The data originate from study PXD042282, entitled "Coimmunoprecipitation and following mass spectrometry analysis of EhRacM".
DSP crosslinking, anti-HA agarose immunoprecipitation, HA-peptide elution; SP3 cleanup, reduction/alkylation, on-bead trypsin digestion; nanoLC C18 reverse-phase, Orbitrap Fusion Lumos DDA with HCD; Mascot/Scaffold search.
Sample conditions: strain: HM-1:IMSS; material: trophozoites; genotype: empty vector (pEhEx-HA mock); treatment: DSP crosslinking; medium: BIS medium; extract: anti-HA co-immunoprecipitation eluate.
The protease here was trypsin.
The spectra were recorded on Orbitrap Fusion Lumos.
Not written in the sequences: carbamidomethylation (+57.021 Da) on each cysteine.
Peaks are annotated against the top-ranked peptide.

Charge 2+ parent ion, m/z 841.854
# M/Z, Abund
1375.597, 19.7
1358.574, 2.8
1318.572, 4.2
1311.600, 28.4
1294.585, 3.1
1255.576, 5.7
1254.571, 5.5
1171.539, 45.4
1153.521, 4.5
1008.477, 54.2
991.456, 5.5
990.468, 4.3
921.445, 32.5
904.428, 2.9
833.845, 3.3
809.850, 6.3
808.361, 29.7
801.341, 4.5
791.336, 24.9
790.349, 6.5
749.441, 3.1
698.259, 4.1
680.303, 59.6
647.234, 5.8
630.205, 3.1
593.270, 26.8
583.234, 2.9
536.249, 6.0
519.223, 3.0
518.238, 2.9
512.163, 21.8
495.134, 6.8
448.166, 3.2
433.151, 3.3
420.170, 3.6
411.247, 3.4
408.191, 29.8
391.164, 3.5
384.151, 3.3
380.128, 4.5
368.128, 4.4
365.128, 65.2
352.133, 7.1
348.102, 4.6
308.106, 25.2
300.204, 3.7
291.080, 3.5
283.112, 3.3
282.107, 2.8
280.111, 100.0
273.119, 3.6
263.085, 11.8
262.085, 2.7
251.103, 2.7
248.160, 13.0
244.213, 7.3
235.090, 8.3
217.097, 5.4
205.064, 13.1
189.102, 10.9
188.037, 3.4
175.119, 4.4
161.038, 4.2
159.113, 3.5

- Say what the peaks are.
  205.064: int. GM[Oxidation]
248.160: y2
251.103: int. YS
262.085: int. CT
273.119: int. QSG
280.111: a2
308.106: b2
352.133: int. FGM[Oxidation]
365.128: b3
368.128: int. GM[Oxidation]Y
391.164: y3-NH3
408.191: y3
433.151: int. SGQC
448.166: b4-CH4SO
512.163: b4
518.238: y4-H2O
519.223: y4-NH3
536.249: y4
593.270: y5
680.303: y6
698.259: b6-CH4SO
790.349: y7-H2O
791.336: y7-NH3
808.361: y7
809.850: precursor-CH4SO^2
921.445: y8
990.468: y9-H2O
991.456: y9-NH3
1008.477: y9
1153.521: y10-H2O
1171.539: y10
1254.571: y11-CH4SO
1255.576: y11-CH4SO isotope
1311.600: y12-CH4SO
1318.572: y11
1358.574: y12-NH3
1375.597: y12

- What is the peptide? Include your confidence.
  CFGM[Oxidation]YSLQSGQCTK, probability 99%